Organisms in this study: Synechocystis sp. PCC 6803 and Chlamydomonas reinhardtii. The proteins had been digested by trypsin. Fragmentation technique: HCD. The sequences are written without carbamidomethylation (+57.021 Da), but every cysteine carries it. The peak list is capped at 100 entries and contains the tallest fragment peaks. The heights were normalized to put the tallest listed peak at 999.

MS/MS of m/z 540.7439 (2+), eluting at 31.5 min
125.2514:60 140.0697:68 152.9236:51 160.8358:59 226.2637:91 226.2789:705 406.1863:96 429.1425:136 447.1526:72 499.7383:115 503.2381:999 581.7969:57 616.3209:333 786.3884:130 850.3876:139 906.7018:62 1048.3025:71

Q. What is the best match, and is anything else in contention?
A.
1. ETSM[+15.9949]LPCAR, 99%

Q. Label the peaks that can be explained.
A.
503.2381: y(4)
616.3209: y(5)
850.3876: y(7)
786.3884: y(7)-CH4SO
406.1863: y(3)
447.1526: b(4)-H2O

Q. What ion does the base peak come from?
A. mz=503.2381; ion=y(4); description=the last 4 residues (PCAR), charge 1+

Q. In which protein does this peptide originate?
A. Methionine aminopeptidase (CHLRE_06g279750v5, A8J1Z0, Chlamydomonas reinhardtii), residues 6 to 14.

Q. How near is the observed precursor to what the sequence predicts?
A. The error is -0.7 ppm relative to the theoretical m/z of 540.7443.

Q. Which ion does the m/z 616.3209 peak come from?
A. That peak, m/z 616.3209, is y(5): the last 5 residues (LPCAR), charge 1+.